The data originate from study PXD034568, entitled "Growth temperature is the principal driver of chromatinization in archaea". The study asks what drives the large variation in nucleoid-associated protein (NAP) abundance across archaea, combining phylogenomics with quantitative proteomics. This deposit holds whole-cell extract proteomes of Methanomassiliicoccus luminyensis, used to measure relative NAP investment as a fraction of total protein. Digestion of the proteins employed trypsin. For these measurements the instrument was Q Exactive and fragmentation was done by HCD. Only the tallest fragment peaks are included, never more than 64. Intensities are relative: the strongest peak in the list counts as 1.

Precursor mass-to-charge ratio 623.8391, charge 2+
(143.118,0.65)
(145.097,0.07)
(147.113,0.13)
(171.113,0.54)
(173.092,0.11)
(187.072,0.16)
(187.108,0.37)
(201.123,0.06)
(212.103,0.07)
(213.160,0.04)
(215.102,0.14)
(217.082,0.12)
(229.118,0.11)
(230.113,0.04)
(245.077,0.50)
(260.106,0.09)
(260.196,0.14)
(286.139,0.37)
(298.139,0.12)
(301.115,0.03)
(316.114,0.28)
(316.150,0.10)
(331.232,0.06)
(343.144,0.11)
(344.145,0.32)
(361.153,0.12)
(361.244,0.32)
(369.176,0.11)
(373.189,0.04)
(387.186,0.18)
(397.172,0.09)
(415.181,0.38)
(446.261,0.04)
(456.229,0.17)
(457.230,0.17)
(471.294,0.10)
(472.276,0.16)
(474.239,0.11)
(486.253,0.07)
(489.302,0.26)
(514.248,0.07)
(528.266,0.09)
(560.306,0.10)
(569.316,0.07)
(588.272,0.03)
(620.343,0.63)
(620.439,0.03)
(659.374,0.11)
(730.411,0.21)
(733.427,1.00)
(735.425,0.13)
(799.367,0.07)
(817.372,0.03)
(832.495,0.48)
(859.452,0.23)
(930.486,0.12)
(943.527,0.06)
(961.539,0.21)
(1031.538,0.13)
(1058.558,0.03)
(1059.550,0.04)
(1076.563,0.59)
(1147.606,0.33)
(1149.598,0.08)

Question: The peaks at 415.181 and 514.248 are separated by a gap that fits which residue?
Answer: The step is 99.067; valine (V) has residue mass 99.068 and matches it.

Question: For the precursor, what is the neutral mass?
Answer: 1245.664 Da, i.e. (m/z − 1.00728) × 2.

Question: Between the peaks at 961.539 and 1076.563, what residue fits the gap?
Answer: They sit 115.024 apart, and that matches aspartate (D) (residue mass 115.027).

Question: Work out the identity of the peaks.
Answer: 143.118 a2, 147.113 y1, 171.113 b2, 187.072 int. AD, 201.123 int. EV-CO, 212.103 int. QT-H2O, 213.160 int. VL, 217.082 int. DE-CO, 229.118 int. EV, 230.113 int. QT, 245.077 int. DE, 260.106 int. MQ, 260.196 y2, 286.139 b3, 316.114 int. ADE, 343.144 int. MQT-H2O, 344.145 int. DEV, 361.153 int. MQT, 361.244 y3, 373.189 int. LMQ, 387.186 a4, 397.172 b4-H2O, 415.181 b4, 457.230 int. DEVL, 471.294 y4-H2O, 472.276 y4-NH3, 474.239 int. LMQT, 486.253 a5, 489.302 y4, 514.248 b5, 620.343 y5, 733.427 y6, 832.495 y7, 943.527 y8-H2O, 961.539 y8, 1058.558 y9-H2O, 1076.563 y9, 1147.606 y10

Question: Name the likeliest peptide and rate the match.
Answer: {"VADEVLMQTIK": "99%"}

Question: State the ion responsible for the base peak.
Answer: At m/z 733.427 the ion is y6, which denotes the last 6 residues (LMQTIK), charge 1+.